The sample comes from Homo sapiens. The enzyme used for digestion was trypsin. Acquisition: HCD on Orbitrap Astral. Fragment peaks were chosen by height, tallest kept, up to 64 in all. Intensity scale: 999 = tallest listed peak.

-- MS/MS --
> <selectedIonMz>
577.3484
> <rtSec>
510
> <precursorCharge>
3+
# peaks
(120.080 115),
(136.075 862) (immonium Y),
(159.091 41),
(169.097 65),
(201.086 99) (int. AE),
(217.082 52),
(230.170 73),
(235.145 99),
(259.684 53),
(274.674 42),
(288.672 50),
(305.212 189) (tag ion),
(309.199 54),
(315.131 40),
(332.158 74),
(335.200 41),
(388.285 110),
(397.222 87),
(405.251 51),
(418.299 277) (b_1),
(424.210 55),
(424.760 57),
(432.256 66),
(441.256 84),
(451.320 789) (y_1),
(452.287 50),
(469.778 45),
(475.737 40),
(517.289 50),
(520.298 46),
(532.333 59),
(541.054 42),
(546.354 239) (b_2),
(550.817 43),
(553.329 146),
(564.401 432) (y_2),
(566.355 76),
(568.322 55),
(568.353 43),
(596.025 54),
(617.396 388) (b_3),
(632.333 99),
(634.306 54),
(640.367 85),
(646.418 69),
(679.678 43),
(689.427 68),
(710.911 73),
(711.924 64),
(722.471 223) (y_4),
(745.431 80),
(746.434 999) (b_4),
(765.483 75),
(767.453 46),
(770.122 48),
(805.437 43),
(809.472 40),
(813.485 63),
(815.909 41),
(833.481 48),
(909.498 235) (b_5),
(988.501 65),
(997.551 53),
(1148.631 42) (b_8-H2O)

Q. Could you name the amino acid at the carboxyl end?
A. K, lysine.

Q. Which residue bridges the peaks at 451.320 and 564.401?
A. Taking the difference yields 113.081, in agreement with leucine or isoleucine (L/I), residue mass 113.084.

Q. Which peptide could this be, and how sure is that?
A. (tmtpro)-IQAEYVSALK(tmtpro) (99%)

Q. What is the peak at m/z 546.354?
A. m/z 546.354 is due to b_2, that is, the first 2 residues (IQ), charge 1+.

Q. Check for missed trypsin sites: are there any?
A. Count: 0.

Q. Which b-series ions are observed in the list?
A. b1, b2, b3, b4 and b5.